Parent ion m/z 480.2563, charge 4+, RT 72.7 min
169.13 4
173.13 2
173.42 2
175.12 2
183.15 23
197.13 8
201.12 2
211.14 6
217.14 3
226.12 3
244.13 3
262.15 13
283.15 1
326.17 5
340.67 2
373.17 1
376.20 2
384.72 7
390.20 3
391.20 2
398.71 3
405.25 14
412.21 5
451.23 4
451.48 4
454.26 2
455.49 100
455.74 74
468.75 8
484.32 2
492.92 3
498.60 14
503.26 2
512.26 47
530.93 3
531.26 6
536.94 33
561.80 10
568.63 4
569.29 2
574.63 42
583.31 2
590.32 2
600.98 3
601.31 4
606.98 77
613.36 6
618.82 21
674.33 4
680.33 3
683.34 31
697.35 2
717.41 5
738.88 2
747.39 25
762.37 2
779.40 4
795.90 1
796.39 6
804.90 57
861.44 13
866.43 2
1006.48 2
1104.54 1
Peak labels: 175.12 -> y1 +R, 262.15 -> y2 +S, 391.20 -> y3 +E, 226.12 -> y5^3+ +RE, 412.21 -> y6^2+ +F, 468.75 -> y7^2+ +I, 512.26 -> y8^2+ +S, 561.80 -> y9^2+ +V, 618.82 -> y10^2+ +N, 683.34 -> y11^2+ +E, 747.39 -> y12^2+ +K, 498.60 -> y12^3+, 804.90 -> y13^2+ +D, 536.94 -> y13^3+, 861.44 -> y14^2+ +I, 574.63 -> y14^3+, 606.98 -> y15^3+ +P, 455.49 -> y15^4+, 197.13 -> b2 +VP, 398.71 -> b7^2+, 503.26 -> y8-18^2+, 674.33 -> y11-18^2+, 738.88 -> y12-17^2+, 795.90 -> y13-18^2+, 796.39 -> y13-17^2+, 779.40 -> b7-17, 390.20 -> b7-17^2+, 169.13 -> a2, 173.13 -> int. SI-28, 183.15 -> int. PI-28, 201.12 -> int. SI, 211.14 -> int. PI, 244.13 -> int. DK, 326.17 -> int. PID, 373.17 -> int. DKE, 454.26 -> int. PIDK, 583.31 -> int. PIDKE, 697.35 -> int. PIDKEN, 455.74 -> y15^4+ isotope
Putative peptide: VPIDKENVSIFREESR [secure, 99%]
Molecular formula: C83H136N24O28; Theoretical neutral mass: 1916.9956 Da; Mass error: +0.3 ppm; Intensity explained: 88%; Bond coverage: 14 of 15; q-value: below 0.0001; Organism: Enterocloster hominis; Observed mass: 1916.996 Da

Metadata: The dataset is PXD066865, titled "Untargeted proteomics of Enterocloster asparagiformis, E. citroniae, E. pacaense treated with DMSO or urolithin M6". Anaerobic cultures treated 4 h with 50 µM urolithin M6 or DMSO; cells pelleted, PBS-washed, sonicated in Tris/NaCl lysis buffer with protease inhibitors; soluble proteins analysed by untargeted LC-MS/MS on an Orbitrap Fusion. Sample details: material: cell lysate; treatment: vehicle (DMSO); time: 4 h. Digestion of the proteins employed trypsin. Instrument of acquisition: Orbitrap Fusion.